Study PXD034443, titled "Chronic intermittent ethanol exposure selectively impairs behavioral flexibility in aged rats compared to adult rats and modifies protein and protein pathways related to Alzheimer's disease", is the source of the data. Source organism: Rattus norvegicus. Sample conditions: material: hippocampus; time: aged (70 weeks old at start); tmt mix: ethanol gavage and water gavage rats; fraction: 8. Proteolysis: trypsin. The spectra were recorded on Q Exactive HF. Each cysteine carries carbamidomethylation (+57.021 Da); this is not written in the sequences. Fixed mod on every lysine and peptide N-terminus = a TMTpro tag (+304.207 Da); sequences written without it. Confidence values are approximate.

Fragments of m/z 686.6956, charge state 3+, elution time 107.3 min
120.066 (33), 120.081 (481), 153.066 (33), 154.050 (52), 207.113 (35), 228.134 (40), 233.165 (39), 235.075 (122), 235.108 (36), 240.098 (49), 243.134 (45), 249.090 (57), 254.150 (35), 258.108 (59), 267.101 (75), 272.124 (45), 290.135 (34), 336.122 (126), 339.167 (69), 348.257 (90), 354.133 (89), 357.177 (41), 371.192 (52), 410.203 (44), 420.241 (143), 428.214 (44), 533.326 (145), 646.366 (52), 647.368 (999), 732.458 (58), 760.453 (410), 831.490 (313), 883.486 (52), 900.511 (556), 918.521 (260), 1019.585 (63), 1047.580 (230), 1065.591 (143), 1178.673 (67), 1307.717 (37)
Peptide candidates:
#1 DINLASFIEQVAVSM[Oxidation]T [99%]
Formula: C84[13C]7H149N19[15N]2O30S
Theoretical neutral mass: 2057.0675 Da
Precursor error: -1.3 ppm
Share of listed intensity explained: 91%
Bonds covered: 12 of 15
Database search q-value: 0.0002
Species: Rattus norvegicus
Observed mass: 2057.065 Da
Fragment assignments: 120.066: y(1); 267.101: y(2); 354.133: y(3); 420.241: b(1); 533.326: b(2); 647.368: b(3); 760.453: b(4); 831.490: b(5); 918.521: b(6); 1065.591: b(7); 1178.673: b(8); 1307.717: b(9); 249.090: y(2)-H2O; 290.135: y(3)-CH4SO; 336.122: y(3)-H2O; 900.511: b(6)-H2O; 1047.580: b(7)-H2O; 732.458: a(4); 207.113: SF-CO internal; 228.134: IN internal; 235.075: SM[Oxidation] internal; 235.108: SF internal; 240.098: EQ-H2O internal; 243.134: IE internal; 258.108: EQ internal; 339.167: EQV-H2O internal; 357.177: EQV internal; 371.192: IEQ internal; 428.214: EQVA internal; 120.081: imm F